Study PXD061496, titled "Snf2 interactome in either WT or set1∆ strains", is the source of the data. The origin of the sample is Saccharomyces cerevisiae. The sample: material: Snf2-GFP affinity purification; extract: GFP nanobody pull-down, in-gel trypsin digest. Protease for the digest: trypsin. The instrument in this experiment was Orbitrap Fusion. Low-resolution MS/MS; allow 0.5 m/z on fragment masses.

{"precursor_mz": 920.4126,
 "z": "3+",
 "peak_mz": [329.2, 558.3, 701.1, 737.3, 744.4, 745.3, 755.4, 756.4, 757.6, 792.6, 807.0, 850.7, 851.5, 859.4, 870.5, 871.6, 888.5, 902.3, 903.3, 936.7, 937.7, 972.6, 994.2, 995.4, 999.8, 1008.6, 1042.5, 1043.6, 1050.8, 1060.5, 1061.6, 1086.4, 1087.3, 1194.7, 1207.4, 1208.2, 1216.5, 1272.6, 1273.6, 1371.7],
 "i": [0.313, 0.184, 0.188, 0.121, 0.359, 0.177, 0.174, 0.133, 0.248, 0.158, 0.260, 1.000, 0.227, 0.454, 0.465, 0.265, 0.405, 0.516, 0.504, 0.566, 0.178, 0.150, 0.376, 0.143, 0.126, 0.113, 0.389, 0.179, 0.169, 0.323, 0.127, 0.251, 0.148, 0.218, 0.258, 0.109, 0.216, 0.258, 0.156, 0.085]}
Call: EDKSEAIDGN[Deamidated]GEIKGENIDADNDGPR, probability 0.70; EDKSEAIDGNGEIKGEN[Deamidated]IDADNDGPR, probability 0.25
These differ only in where the modification sits.
Protein: Transcription regulatory protein SNF2 (SNF2, P22082); Location: 1392-1417; Species: Saccharomyces cerevisiae; Observed mass: 2758.216 Da
Peak labels for the leading candidate: {"y16^2": 850.7, "y18^2": 936.7, "b8-H2O": 870.5, "y8": 859.4, "b8": 888.5, "y19^2": 994.2, "y7": 744.4, "b10": 1060.5, "y3": 329.2, "b8-H2O+i": 871.6, "y12": 1272.6, "y21^2 or y10": 1086.4, "y14^2": 757.6, "b23^2": 1216.5, "y13^2": 701.1, "y5": 558.3, "y7+i": 745.3, "b7-H2O": 755.4, "y20^2": 1050.8, "y12+i": 1273.6, "y9": 972.6, "b10+i": 1061.6, "b19^2": 1008.6}